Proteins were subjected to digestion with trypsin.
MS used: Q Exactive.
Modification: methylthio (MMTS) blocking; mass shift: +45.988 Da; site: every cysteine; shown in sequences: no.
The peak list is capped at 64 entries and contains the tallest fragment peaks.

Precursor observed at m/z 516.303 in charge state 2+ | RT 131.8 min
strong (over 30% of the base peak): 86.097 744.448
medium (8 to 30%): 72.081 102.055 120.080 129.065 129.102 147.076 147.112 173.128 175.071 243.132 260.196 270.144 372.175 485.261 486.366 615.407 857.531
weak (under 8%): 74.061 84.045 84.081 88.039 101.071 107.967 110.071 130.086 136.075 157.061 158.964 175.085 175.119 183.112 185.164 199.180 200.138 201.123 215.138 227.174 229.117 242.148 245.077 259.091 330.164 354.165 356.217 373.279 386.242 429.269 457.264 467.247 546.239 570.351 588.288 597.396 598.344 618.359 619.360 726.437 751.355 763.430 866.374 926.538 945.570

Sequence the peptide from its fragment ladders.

Precursor record: m/z 516.303 | charge 2+ | neutral mass 1030.591 Da.

Stepping through the y ions from the C-terminus, beginning from water plus a proton (19.018):
y1 147.112: +128.094 = K
y2 260.196: +113.084 = L/I
y3 373.279: +113.083 = L/I
y4 486.366: +113.087 = L/I
y5 615.407: +129.041 = E
y6 744.448: +129.041 = E
y7 857.531: +113.083 = L/I
Step from the last y ion to MH+: 174.07 = a mass that would fit S + S

The b series goes from the N-terminus, and its starting value is a proton (1.007):
b2 175.071: +174.064 = a mass that would fit S + S
b ion 546.239: +371.168 = residues not identified by this step

Reading, N- to C-terminus: {174.064}LEELLLK (unresolved stretches are given as masses). Read L as L or I.

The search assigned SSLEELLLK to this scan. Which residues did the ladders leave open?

SS accounts for the 174.064 gap (calc. 174.064).
The whole peptide comes to 1030.591 Da, against 1030.591 measured.

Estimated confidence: confident
Annotated peaks: 147.112 = y1 | 260.196 = y2 | 373.279 = y3 | 486.366 = y4 | 615.407 = y5 | 744.448 = y6 | 857.531 = y7 | 429.269 = y7^2+ | 175.071 = b2 | 546.239 = b5 | 129.102 = y1-18 | 130.086 = y1-17 | 597.396 = y5-18 | 726.437 = y6-18 | 157.061 = b2-18 | 270.144 = b3-18 | 147.076 = a2 | 173.128 = SL-28 internal | 183.112 = SL-18 internal | 199.180 = LL-28 internal | 201.123 = SL internal | 215.138 = LE-28 internal | 227.174 = LL internal | 243.132 = LE internal | 259.091 = EE internal | 330.164 = SLE internal | 354.165 = LEE-18 internal | 356.217 = ELL internal | 372.175 = LEE internal | 485.261 = LEEL internal | 84.045 = immonium E-18 | 84.081 = immonium K-17 | 86.097 = immonium L/I | 102.055 = immonium E